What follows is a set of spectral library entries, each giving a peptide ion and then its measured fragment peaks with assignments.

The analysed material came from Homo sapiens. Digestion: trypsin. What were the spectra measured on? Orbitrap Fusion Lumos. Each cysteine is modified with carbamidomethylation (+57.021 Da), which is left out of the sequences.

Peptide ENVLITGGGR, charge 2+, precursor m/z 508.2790
    [102.055, 6] <a1+>
    [120.080, 29]
    [129.102, 24]
    [136.075, 4]
    [147.112, 8]
    [175.119, 7] <y1+>
    [185.164, 6] <int(VL-CO)>
    [200.139, 4]
    [213.160, 6] <int(VL)>
    [226.082, 27] <b2-H2O+>
    [244.092, 52] <b2+>
    [267.149, 34]
    [280.130, 6]
    [295.144, 20]
    [297.155, 23]
    [324.130, 7]
    [325.150, 31] <b3-H2O+>
    [343.161, 34] <b3+>
    [346.183, 25] <y4+>
    [410.240, 9]
    [411.225, 10]
    [438.235, 14] <b4-H2O+>
    [447.231, 100] <y5+>
    [452.226, 4]
    [456.246, 8] <b4+>
    [499.285, 6]
    [534.263, 8]
    [560.315, 97] <y6+>
    [565.310, 4]
    [602.380, 4]
    [621.295, 36]
    [640.334, 9]
    [673.399, 86] <y7+>
    [689.384, 6]
    [704.380, 7]
    [720.364, 41]
    [772.466, 29] <y8+>
    [788.444, 7]
    [867.439, 6]
    [956.541, 10]
Match confidence: 0.99

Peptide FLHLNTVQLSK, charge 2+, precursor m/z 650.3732
    [120.080, 39] <F immonium>
    [129.102, 84] <y1-H2O+>
    [130.086, 27] <y1-NH3+>
    [136.075, 30]
    [147.112, 44] <y1+>
    [157.133, 15]
    [175.119, 16]
    [201.123, 9] <int(TV)>
    [216.134, 9] <y2-H2O+>
    [223.155, 14] <int(LH-CO)>
    [226.117, 9]
    [233.164, 26] <a2+>
    [234.145, 45] <y2+>
    [242.148, 11] <int(QL)>
    [251.150, 22] <int(LH)>
    [253.130, 12]
    [261.157, 14] <b2+>
    [347.228, 16] <y3+>
    [398.219, 64] <b3+>
    [475.285, 11] <y4+>
    [483.224, 9]
    [511.299, 12] <b4+>
    [520.299, 100] <y9++>
    [550.784, 8]
    [618.335, 12]
    [625.776, 14]
    [661.317, 11]
    [675.296, 10]
    [675.415, 12]
    [693.371, 11]
    [726.394, 9] <b6+>
    [789.444, 48] <y7+>
    [806.460, 8]
    [807.458, 8] <b7-H2O+>
    [825.457, 14] <b7+>
    [902.527, 57] <y8+>
    [953.519, 24] <b8+>
    [1039.588, 28] <y9+>
    [1066.593, 13] <b9+>
    [1186.537, 9]
Match confidence: 0.99